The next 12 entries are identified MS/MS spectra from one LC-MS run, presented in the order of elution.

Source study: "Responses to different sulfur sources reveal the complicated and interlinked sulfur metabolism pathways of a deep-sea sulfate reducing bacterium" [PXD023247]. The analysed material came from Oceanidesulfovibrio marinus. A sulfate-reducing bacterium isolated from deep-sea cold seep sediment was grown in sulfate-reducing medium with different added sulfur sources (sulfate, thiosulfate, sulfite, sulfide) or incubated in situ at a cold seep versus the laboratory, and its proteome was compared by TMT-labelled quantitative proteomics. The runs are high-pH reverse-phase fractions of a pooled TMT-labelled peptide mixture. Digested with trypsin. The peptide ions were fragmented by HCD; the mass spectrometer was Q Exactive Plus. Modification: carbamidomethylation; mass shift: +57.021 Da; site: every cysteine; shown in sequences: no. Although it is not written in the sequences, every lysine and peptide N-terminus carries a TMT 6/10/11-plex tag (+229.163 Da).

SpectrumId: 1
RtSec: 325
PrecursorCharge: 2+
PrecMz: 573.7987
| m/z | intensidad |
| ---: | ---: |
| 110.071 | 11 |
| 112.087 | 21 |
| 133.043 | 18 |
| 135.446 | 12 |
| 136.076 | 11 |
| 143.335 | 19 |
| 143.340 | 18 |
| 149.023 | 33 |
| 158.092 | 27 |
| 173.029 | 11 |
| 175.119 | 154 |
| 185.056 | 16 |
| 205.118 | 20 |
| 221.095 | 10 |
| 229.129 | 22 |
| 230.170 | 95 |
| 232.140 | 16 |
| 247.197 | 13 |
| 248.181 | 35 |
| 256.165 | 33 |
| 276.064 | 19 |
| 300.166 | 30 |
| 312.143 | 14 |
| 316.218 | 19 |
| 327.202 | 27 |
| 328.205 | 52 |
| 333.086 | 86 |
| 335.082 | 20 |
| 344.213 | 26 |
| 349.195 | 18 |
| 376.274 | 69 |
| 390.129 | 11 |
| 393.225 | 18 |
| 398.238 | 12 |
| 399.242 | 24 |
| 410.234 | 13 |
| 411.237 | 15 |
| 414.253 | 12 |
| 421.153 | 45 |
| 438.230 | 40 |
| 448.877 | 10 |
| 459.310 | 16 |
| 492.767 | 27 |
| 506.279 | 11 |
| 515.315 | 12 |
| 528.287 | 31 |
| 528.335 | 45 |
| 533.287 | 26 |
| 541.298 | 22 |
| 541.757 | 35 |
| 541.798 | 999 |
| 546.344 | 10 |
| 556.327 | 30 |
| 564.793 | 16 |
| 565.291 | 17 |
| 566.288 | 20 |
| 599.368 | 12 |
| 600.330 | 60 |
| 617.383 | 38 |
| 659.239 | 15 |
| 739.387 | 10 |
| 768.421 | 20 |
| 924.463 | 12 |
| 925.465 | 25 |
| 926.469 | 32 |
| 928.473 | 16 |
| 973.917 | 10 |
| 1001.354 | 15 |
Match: NAGQPAM(ox)GR 0.90
Interpreted peaks: 112.087 (immonium R-NH3), 158.092 (y1-NH3), 175.119 (y1), 230.170 (tag ion), 232.140 (y2), 316.218 (a1), 344.213 (b1), 541.798 (precursor-CH4SO²⁺), 564.793 (precursor-H2O²⁺), 565.291 (precursor-NH3²⁺), 600.330 (b4), 739.387 (y8-CH4SO), 768.421 (b6)

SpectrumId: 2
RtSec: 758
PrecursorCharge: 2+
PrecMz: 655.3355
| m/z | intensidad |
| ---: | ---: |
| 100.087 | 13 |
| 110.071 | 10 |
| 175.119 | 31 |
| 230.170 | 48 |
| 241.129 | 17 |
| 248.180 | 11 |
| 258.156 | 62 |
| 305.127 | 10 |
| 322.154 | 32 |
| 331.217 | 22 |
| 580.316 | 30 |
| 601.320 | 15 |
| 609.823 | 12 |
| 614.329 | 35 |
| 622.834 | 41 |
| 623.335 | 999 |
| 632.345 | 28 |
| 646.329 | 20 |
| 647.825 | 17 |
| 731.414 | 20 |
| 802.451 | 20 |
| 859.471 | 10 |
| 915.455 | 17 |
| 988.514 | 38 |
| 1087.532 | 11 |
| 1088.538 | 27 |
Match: TTAEVAGEM(ox)R 0.99
Interpreted peaks: 175.119 (y1), 230.170 (tag ion), 258.156 (y2-CH4SO), 305.127 (y2-NH3), 322.154 (y2), 331.217 (b1), 614.329 (b4-H2O), 623.335 (precursor-CH4SO²⁺), 632.345 (b4), 646.329 (precursor-H2O²⁺), 731.414 (b5), 802.451 (b6), 859.471 (b7), 915.455 (y9-CH4SO), 988.514 (b8)

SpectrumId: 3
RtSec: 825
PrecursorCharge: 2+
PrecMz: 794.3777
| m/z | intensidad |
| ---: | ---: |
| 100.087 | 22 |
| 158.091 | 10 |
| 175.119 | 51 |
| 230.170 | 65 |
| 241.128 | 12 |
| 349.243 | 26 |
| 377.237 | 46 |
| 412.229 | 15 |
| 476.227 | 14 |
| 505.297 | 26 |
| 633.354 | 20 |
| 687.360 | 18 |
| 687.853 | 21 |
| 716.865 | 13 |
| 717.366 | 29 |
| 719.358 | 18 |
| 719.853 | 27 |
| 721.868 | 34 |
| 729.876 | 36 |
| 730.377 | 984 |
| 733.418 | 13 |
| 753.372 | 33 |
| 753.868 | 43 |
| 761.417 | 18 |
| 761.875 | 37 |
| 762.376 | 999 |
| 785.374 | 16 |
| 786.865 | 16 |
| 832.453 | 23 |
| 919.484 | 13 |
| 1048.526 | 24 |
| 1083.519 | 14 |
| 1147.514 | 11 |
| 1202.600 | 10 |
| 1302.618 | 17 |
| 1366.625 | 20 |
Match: FQQQASEM(ox)AM(ox)R 0.90
Interpreted peaks: 158.091 (y1-NH3), 175.119 (y1), 230.170 (tag ion), 349.243 (a1), 377.237 (b1), 476.227 (y4-CH4SO), 505.297 (b2), 633.354 (b3), 733.418 (a4), 761.417 (b4), 762.376 (precursor-CH4SO²⁺), 785.374 (precursor-H2O²⁺), 832.453 (b5), 919.484 (b6), 1048.526 (b7), 1147.514 (y10-CH4SO), 1202.600 (b9-CH4SO)

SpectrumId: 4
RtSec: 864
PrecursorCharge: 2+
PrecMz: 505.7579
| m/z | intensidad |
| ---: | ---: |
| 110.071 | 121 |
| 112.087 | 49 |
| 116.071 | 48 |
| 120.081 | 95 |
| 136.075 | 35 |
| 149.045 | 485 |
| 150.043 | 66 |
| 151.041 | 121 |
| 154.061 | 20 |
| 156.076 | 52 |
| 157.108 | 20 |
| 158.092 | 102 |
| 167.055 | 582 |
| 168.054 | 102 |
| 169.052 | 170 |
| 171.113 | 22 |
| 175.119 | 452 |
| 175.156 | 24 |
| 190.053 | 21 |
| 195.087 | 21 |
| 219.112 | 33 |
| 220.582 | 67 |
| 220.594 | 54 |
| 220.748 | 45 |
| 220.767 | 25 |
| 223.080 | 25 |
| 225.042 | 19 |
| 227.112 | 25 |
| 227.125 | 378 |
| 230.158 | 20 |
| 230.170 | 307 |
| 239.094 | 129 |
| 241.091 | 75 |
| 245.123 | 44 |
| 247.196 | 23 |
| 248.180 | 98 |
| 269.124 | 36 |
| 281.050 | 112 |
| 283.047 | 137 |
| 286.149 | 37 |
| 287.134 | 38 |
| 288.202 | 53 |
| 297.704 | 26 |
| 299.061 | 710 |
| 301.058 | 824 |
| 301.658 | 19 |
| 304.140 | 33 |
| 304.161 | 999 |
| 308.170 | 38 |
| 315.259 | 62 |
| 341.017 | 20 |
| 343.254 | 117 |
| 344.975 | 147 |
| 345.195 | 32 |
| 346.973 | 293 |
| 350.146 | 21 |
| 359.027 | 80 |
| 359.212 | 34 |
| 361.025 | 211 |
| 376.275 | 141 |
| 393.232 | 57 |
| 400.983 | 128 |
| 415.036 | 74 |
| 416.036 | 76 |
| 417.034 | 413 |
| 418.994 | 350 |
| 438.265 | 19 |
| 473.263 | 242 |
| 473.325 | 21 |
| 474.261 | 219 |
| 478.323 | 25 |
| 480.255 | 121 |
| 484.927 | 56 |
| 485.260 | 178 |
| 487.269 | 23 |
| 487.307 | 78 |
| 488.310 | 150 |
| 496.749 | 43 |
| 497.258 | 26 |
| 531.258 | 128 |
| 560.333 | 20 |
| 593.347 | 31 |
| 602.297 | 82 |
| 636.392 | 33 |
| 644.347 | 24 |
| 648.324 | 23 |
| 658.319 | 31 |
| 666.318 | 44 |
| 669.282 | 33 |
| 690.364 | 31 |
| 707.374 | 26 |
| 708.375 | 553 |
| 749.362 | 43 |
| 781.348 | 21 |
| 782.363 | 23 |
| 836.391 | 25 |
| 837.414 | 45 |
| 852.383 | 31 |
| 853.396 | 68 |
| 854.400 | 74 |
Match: DADAFSR 0.90
Interpreted peaks: 112.087 (immonium R-NH3), 120.081 (immonium F), 157.108 (y1-H2O), 158.092 (y1-NH3), 175.119 (y1), 230.170 (tag ion), 245.123 (y2-NH3), 345.195 (b1), 480.255 (y4), 496.749 (precursor-H2O²⁺), 531.258 (b3), 602.297 (b4), 666.318 (y6), 749.362 (b5), 836.391 (b6)

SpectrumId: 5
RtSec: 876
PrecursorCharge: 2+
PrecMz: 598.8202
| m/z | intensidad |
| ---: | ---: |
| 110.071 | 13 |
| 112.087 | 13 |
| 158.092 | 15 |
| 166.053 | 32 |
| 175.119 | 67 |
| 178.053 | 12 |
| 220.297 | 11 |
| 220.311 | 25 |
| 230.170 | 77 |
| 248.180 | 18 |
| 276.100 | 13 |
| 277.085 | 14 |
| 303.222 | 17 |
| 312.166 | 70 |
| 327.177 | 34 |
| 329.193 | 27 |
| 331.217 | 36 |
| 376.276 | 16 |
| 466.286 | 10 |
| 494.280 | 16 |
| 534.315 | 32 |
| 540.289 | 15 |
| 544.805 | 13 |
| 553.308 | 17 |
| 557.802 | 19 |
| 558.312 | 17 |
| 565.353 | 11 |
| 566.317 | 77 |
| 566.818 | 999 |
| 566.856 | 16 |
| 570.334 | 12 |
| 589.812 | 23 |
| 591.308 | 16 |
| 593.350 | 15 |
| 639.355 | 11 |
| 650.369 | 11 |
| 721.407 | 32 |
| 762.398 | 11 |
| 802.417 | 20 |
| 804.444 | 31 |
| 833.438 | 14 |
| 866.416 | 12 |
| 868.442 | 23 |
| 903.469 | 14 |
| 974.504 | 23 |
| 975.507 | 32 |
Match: TYVGAM(ox)PGR 0.99
Interpreted peaks: 112.087 (immonium R-NH3), 158.092 (y1-NH3), 175.119 (y1), 230.170 (tag ion), 303.222 (a1), 312.166 (y3-NH3), 329.193 (y3), 331.217 (b1), 466.286 (a2), 494.280 (b2), 540.289 (y6-CH4SO), 565.353 (a3), 566.818 (precursor-CH4SO²⁺), 589.812 (precursor-H2O²⁺), 593.350 (b3), 639.355 (y7-CH4SO), 650.369 (b4), 721.407 (b5), 802.417 (y8-CH4SO), 804.444 (b6-CH4SO), 866.416 (y8), 868.442 (b6)

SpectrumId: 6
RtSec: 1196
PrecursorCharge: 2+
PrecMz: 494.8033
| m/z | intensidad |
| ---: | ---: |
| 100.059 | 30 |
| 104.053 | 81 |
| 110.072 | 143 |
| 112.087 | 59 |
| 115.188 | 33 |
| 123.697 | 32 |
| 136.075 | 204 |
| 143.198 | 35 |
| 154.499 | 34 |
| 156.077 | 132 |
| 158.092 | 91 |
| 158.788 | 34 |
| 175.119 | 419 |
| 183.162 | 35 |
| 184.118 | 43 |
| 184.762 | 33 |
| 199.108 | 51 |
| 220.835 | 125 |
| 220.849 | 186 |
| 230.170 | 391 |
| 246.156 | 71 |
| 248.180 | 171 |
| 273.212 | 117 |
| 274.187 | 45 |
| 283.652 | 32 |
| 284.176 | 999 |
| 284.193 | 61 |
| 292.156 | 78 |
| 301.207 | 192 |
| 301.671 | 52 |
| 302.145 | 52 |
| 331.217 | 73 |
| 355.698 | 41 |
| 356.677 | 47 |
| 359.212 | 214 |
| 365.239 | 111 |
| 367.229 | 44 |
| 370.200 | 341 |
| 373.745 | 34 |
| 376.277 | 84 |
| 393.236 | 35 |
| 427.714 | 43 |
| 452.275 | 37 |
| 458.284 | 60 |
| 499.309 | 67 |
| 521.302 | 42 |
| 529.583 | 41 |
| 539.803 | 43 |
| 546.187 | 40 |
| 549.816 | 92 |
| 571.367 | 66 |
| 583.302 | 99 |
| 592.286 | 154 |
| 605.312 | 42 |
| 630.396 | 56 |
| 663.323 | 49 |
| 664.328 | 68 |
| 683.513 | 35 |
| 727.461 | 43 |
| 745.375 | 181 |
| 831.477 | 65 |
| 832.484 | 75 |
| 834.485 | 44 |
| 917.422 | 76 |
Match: EVLVGSR 0.90
Interpreted peaks: 112.087 (immonium R-NH3), 158.092 (y1-NH3), 175.119 (y1), 230.170 (tag ion), 302.145 (y3-NH3), 331.217 (a1), 359.212 (b1), 458.284 (b2), 571.367 (b3), 630.396 (y6), 727.461 (b5)

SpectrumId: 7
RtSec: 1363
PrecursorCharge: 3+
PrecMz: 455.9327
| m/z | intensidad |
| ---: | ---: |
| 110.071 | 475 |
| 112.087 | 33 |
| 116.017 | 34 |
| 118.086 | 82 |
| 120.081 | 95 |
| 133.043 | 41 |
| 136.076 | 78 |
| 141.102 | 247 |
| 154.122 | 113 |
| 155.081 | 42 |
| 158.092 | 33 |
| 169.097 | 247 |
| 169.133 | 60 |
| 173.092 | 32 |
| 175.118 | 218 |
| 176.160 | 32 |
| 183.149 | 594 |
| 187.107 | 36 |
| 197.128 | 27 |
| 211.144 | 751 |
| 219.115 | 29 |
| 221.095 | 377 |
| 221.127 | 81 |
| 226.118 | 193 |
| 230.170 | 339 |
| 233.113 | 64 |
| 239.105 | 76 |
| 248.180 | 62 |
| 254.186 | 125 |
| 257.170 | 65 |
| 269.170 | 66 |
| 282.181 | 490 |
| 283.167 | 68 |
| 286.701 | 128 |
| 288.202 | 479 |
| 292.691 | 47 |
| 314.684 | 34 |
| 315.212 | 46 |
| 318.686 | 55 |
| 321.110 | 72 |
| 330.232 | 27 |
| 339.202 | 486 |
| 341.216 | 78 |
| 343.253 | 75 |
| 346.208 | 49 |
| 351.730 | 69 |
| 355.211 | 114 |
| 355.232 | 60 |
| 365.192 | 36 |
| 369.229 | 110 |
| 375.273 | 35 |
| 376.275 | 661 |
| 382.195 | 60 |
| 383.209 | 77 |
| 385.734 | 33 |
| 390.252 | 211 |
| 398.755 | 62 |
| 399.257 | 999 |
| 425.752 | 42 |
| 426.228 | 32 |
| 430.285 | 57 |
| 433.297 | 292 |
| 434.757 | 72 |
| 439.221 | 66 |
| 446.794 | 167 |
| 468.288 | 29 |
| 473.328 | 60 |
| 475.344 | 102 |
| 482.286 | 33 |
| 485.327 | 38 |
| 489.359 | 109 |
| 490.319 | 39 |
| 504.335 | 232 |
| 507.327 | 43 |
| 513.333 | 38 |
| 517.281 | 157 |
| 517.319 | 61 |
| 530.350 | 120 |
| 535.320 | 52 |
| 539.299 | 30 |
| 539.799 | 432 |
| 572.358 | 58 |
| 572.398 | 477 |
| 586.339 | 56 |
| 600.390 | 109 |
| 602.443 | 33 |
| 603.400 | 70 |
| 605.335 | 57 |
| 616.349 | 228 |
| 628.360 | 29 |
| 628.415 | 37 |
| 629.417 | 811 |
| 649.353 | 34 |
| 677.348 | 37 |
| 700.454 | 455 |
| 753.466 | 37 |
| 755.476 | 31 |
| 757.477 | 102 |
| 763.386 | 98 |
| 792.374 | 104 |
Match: ATDVM(ox)VAGK 0.90
Interpreted peaks: 230.170 (tag ion), 376.275 (y1), 433.297 (y2), 504.335 (y3), 517.281 (b3), 603.400 (y4), 616.349 (b4), 763.386 (b5)

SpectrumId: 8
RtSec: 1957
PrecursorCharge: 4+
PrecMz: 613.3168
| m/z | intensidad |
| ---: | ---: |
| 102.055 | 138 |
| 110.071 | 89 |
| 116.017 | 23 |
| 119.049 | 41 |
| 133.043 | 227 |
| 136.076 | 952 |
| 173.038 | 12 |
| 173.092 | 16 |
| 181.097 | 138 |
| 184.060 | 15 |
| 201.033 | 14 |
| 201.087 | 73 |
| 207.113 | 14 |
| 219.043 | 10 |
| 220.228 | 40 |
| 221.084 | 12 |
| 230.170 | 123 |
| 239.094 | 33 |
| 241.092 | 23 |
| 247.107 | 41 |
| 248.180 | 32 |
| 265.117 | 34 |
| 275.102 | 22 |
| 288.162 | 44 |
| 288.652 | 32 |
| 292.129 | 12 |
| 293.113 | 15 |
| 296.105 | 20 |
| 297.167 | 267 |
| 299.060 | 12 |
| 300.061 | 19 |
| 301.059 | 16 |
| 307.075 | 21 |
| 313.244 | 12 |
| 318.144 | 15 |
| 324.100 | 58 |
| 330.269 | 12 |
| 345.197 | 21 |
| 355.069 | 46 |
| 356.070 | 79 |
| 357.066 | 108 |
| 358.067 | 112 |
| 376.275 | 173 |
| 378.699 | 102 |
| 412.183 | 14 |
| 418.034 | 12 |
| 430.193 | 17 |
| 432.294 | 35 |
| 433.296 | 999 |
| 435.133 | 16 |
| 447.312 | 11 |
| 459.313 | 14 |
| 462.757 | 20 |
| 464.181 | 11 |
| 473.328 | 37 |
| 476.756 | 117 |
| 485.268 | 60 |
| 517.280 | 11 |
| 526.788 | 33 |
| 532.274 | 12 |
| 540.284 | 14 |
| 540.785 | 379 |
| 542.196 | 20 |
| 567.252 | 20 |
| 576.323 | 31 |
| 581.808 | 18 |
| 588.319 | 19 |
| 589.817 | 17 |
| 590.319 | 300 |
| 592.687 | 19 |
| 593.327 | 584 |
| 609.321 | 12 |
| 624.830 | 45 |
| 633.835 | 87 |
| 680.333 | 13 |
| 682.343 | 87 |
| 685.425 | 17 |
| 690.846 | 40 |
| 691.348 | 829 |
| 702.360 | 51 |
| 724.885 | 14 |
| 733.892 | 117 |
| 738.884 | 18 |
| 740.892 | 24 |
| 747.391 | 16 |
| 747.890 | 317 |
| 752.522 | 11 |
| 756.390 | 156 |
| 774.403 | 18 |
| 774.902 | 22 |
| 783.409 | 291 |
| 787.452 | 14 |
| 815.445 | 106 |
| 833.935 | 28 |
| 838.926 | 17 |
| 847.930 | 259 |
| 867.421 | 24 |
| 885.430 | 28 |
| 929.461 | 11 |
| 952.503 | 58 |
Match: DATANLHQVSDIAEYCGK 0.99
Interpreted peaks: 102.055 (immonium E), 110.071 (immonium H), 133.043 (immonium C(cam)), 136.076 (immonium Y), 173.092 (internal-AT), 201.087 (internal-AE), 230.170 (tag ion), 265.117 (internal-EY-CO), 275.102 (internal-EY-H2O), 288.652 (y3-NH3²⁺), 293.113 (internal-EY), 296.105 (internal-YC-CO), 297.167 (y3²⁺), 324.100 (internal-YC), 345.197 (b1), 376.275 (y1), 378.699 (y4²⁺), 430.193 (internal-QVSD), 433.296 (y2), 476.756 (b7²⁺), 517.280 (b3), 532.274 (b8-NH3²⁺), 540.785 (b8²⁺), 581.808 (b9-NH3²⁺), 588.319 (b4), 590.319 (b9²⁺), 593.327 (y3), 624.830 (b10-H2O²⁺), 633.835 (b10²⁺), 682.343 (b11-H2O²⁺), 691.348 (b11²⁺), 702.360 (b5), 738.884 (b12-H2O²⁺), 747.890 (b12²⁺), 756.390 (y4), 774.403 (b13-H2O²⁺), 774.902 (b13-NH3²⁺), 783.409 (b13²⁺), 787.452 (a6), 815.445 (b6), 838.926 (b14-H2O²⁺), 847.930 (b14²⁺), 867.421 (y5-H2O), 885.430 (y5), 929.461 (b15²⁺), 952.503 (b7)

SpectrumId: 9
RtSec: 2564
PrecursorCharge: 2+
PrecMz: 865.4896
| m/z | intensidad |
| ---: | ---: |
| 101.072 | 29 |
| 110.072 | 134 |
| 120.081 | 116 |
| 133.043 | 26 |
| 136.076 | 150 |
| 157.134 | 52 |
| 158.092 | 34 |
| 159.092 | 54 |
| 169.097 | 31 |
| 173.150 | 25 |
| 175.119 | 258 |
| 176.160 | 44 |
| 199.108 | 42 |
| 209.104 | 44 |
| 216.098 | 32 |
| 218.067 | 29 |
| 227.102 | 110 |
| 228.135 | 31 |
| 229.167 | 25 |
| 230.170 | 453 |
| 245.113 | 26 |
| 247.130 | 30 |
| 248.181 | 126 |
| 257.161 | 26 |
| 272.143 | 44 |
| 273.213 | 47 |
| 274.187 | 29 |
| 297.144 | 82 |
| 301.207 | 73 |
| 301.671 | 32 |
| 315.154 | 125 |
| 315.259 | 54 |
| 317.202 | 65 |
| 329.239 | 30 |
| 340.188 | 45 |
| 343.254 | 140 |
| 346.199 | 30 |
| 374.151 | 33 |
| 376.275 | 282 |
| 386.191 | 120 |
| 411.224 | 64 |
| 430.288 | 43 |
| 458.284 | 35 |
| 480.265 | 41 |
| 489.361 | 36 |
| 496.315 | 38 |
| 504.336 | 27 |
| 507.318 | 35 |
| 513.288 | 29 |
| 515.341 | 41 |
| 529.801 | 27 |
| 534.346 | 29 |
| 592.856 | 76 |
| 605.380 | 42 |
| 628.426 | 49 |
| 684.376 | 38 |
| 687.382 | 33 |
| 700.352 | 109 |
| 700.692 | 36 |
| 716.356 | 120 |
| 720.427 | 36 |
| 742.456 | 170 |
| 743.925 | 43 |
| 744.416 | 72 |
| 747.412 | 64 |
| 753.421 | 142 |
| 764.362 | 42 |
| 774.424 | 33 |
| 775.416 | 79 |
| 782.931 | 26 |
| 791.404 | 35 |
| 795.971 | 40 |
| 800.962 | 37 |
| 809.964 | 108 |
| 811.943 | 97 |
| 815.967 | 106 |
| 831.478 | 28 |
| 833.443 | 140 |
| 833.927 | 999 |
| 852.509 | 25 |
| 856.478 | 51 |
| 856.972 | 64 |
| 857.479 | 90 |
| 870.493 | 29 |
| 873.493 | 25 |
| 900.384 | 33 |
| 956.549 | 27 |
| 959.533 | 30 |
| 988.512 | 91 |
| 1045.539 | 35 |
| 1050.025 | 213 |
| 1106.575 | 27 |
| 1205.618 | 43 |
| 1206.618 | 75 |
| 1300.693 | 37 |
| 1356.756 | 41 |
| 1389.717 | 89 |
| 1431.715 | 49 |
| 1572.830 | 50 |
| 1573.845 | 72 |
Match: SISEQVDGIVQAVR 0.90
Interpreted peaks: 101.072 (immonium Q), 158.092 (y1-NH3), 175.119 (y1), 230.170 (tag ion), 257.161 (y2-NH3), 274.187 (y2), 317.202 (b1), 430.288 (b2), 742.456 (y7), 774.424 (b5), 856.478 (precursor-H2O²⁺), 856.972 (precursor-NH3²⁺), 857.479 (y8), 873.493 (b6), 956.549 (y9), 988.512 (b7), 1045.539 (b8), 1300.693 (y12)

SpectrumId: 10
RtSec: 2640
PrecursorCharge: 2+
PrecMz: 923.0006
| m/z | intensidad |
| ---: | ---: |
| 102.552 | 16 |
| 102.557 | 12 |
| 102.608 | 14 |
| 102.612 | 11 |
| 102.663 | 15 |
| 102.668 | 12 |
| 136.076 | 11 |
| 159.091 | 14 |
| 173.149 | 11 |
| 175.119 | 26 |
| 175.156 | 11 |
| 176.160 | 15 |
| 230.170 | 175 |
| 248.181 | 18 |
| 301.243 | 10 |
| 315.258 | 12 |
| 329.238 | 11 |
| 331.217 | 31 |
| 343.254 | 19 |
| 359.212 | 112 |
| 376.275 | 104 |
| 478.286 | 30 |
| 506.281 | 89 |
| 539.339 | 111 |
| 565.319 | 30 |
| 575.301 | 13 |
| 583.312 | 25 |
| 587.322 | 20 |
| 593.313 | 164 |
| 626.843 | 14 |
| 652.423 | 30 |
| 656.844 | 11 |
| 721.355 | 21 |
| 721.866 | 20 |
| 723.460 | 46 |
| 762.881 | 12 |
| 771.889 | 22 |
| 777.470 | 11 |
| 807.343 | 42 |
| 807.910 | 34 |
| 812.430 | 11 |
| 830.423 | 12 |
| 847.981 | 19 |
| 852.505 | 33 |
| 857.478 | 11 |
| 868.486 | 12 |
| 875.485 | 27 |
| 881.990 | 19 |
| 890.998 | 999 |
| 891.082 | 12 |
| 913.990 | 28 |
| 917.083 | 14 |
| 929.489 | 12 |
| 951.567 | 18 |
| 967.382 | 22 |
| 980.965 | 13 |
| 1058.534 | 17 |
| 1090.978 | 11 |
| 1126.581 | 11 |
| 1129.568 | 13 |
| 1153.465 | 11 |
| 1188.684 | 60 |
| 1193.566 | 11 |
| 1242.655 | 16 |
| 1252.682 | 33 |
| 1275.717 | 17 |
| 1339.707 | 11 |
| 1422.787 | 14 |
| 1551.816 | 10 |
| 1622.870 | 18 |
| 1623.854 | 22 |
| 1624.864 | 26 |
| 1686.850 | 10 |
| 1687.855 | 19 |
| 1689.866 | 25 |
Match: EFSPGM(ox)VEAIYK 0.99
Interpreted peaks: 136.076 (immonium Y), 230.170 (tag ion), 331.217 (a1), 359.212 (b1), 376.275 (y1), 478.286 (a2), 506.281 (b2), 539.339 (y2), 565.319 (a3), 575.301 (b3-H2O), 593.313 (b3), 626.843 (y9²⁺), 652.423 (y3), 723.460 (y4), 830.423 (b6-CH4SO), 852.505 (y5), 890.998 (precursor-CH4SO²⁺), 913.990 (precursor-H2O²⁺), 929.489 (b7-CH4SO), 951.567 (y6), 1058.534 (b8-CH4SO), 1129.568 (b9-CH4SO), 1188.684 (y9-CH4SO), 1193.566 (b9), 1242.655 (b10-CH4SO), 1252.682 (y9), 1275.717 (y10-CH4SO), 1339.707 (y10), 1422.787 (y11-CH4SO)

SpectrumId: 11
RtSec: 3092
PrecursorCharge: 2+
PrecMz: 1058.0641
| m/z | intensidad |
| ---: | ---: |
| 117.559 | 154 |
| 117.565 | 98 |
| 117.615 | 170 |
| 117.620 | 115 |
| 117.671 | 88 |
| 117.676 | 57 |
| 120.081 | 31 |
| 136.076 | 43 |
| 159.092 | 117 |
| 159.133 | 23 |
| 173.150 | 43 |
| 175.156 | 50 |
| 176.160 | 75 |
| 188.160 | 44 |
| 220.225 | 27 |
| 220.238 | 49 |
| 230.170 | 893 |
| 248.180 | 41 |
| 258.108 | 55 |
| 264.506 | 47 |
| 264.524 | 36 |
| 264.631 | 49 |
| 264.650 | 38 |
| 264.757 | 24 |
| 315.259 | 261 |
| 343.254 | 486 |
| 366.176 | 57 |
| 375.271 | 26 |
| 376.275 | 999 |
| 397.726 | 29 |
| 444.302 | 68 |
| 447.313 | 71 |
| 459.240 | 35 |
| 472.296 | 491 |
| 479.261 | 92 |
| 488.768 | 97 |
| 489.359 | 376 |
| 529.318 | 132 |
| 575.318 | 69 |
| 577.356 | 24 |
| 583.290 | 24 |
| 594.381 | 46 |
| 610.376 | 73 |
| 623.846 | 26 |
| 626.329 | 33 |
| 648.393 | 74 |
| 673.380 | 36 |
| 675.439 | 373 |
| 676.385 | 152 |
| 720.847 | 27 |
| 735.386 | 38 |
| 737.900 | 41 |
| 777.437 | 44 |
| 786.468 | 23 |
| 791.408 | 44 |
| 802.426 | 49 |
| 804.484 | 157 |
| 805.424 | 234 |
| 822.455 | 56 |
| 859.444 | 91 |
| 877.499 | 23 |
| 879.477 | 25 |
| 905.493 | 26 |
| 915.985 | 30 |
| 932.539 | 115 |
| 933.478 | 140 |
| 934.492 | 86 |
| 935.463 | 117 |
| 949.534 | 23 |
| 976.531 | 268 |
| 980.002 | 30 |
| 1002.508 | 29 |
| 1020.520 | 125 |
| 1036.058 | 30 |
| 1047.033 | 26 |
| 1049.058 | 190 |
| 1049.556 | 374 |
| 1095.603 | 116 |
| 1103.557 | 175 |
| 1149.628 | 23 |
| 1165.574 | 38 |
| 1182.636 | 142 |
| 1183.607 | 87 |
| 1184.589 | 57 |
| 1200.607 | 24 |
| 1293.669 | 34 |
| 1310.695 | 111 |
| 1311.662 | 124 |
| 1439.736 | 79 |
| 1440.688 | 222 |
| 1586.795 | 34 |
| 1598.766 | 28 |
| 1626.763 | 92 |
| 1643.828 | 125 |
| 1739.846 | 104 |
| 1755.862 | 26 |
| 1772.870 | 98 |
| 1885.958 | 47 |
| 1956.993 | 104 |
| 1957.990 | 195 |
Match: IEGFEQSYQEWLK 0.99
Interpreted peaks: 120.081 (immonium F), 136.076 (immonium Y), 159.092 (immonium W), 230.170 (tag ion), 258.108 (internal-EQ), 315.259 (a1), 343.254 (b1), 376.275 (y1), 444.302 (a2), 472.296 (b2), 489.359 (y2), 529.318 (b3), 648.393 (a4), 675.439 (y3), 676.385 (b4), 777.437 (a5), 786.468 (y4-H2O), 804.484 (y4), 805.424 (b5), 932.539 (y5), 1002.508 (b7-H2O), 1020.520 (b7), 1049.058 (precursor-H2O²⁺), 1049.556 (precursor-NH3²⁺), 1095.603 (y6), 1165.574 (b8-H2O), 1182.636 (y7), 1293.669 (y8-NH3), 1310.695 (y8), 1439.736 (y9), 1440.688 (b10), 1586.795 (y10), 1598.766 (a11), 1626.763 (b11), 1643.828 (y11), 1739.846 (b12), 1772.870 (y12)

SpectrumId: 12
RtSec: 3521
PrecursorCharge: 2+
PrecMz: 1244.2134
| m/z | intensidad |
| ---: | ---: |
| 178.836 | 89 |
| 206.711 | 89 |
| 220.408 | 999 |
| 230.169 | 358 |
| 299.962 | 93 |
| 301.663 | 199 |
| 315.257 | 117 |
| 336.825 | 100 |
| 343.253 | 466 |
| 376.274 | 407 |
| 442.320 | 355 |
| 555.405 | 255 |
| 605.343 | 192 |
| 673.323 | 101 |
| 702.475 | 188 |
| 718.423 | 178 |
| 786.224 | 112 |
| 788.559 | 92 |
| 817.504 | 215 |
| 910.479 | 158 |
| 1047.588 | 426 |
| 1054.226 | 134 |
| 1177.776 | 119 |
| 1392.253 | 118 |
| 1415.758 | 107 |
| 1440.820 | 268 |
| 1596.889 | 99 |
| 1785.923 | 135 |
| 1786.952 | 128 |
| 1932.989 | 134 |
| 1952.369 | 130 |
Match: LVLFDTEPAALQEILNDK 0.99
Interpreted peaks: 230.169 (tag ion), 315.257 (a1), 343.253 (b1), 376.274 (y1), 442.320 (b2), 555.405 (b3), 605.343 (y3), 702.475 (b4), 718.423 (y4), 817.504 (b5), 1047.588 (b7), 1440.820 (y11), 1785.923 (y14), 1932.989 (y15)